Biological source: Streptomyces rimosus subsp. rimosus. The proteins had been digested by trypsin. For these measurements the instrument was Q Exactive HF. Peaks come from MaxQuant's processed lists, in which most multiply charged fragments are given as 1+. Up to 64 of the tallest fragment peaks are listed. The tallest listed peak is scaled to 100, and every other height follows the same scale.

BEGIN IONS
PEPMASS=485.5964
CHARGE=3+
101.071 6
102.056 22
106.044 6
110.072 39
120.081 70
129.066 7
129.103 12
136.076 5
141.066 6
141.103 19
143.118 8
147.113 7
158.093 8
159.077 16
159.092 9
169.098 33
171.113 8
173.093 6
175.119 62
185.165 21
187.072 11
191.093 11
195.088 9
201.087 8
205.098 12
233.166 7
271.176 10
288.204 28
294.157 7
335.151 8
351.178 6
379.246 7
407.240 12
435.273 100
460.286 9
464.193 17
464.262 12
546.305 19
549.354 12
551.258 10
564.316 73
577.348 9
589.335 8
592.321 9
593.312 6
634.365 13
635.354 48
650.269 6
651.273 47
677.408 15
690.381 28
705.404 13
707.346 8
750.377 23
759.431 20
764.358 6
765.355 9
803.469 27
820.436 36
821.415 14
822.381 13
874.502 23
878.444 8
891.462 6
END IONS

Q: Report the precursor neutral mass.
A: 1453.767 Da, where the mass equals 3 times (m/z − 1.00728).

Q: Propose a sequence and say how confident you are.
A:
1. LGVHGLGADAEFLR 0.99

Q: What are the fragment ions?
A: 175.119 -> y1 | 288.204 -> y2 | 435.273 -> y3 | 564.316 -> y4 | 635.354 -> y5 | 750.377 -> y6 | 821.415 -> y7 | 878.444 -> y8 | 593.312 -> y11(2+) | 171.113 -> b2 | 407.240 -> b4 | 464.262 -> b5 | 577.348 -> b6 | 634.365 -> b7 | 705.404 -> b8 | 820.436 -> b9 | 891.462 -> b10 | 158.093 -> y1-NH3 | 271.176 -> y2-NH3 | 546.305 -> y4-H2O | 143.118 -> a2 | 379.246 -> a4 | 549.354 -> a6 | 677.408 -> a8 | 101.071 -> int GA-CO | 129.066 -> int GA | 159.077 -> int AD-CO | 173.093 -> int AE-CO | 187.072 -> int AD | 195.088 -> int HG | 201.087 -> int AE | 294.157 -> int GVH | 351.178 -> int GVHG | 102.056 -> imm E | 110.072 -> imm H | 120.081 -> imm F

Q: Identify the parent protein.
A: Trehalose-phosphate synthase (otsA, A0ABY3Z2D3), residues 253 to 266.

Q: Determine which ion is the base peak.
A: Identity of m/z 435.273: y3 - the last 3 residues (FLR), charge 1+.

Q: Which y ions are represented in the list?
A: y1, y2, y3, y4, y5, y6, y7, y8 and y11.

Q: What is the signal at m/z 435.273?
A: m/z 435.273 is labelled y3, which refers to the last 3 residues (FLR), charge 1+.